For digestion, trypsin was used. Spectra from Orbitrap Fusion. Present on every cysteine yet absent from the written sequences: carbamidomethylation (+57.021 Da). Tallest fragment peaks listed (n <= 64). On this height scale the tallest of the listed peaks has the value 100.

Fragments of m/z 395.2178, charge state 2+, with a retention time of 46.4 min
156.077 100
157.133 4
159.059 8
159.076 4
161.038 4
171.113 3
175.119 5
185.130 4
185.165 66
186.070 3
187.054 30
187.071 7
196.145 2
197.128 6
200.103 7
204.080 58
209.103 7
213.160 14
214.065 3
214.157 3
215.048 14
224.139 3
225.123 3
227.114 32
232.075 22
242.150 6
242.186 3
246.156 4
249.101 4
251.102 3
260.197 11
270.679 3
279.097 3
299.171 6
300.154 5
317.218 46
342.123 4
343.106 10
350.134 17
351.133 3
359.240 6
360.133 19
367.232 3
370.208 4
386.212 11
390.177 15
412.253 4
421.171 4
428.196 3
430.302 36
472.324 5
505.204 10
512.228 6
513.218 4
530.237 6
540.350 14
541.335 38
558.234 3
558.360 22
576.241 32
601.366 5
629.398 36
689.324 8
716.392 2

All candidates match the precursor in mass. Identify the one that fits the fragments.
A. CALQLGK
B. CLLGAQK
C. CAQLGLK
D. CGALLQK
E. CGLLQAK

CAQLGLK, choice C. b and y ions with a match: 4 for A, 1 for B, 8 for C, 1 for D and 1 for E.

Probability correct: 99%
Labelled peaks:
mz,ion
204.080,a2
317.218,y3
541.335,y5-NH3
629.398,y6
430.302,y4
558.360,y5
232.075,b2
360.133,b3
260.197,y2
386.212,p-H2O^2
343.106,b3-NH3
530.237,b5
299.171,QLG internal
512.228,b5-H2O
342.123,b3-H2O
370.208,AQLG internal
412.253,QLGL internal
214.065,b2-H2O
242.186,y2-H2O
Another precursor seems to contribute: ADELIAR/2 at m/z 394.22, with y1 175.119, b2 187.071, y2 246.156, y3 359.240, y4 472.324, y5 601.366, y6 716.392